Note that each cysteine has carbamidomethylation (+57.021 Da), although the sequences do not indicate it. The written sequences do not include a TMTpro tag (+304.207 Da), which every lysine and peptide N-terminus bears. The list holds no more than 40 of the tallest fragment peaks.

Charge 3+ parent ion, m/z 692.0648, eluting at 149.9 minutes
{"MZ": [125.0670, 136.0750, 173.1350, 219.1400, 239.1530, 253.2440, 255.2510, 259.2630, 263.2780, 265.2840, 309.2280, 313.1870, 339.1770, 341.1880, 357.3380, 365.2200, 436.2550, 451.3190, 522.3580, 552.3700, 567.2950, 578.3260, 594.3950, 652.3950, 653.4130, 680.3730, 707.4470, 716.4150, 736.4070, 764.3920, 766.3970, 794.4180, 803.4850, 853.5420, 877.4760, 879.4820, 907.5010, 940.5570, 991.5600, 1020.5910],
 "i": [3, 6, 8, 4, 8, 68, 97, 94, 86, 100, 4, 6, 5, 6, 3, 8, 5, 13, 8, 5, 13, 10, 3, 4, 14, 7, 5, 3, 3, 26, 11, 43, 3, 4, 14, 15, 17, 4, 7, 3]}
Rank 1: MMLNIINSSITTK - near certain, 99%
Modified residues: only the fixed ones; Share of listed intensity explained: 18%; Backbone bonds with an ion: 11 of 12; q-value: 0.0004; Protein's organism: Cricetulus griseus; Specificity: one end was not made by the enzyme; Residues whose order the peaks leave open: S9-I10
Identified fragments:
451.3190: y1
552.3700: y2
653.4130: y3
853.5420: y5
940.5570: y6
436.2550: b1
567.2950: b2
680.3730: b3
794.4180: b4
907.5010: b5
1020.5910: b6
652.3950: a3

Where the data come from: The origin of the sample is Cricetulus griseus. The sample: run type: fraction series; strain: CHO-K1 GS; material: cells; extract: tryptic peptides, high pH reversed-phase fraction; fraction: fraction 4. Cleavage enzyme: trypsin. Instrument | timsTOF Pro.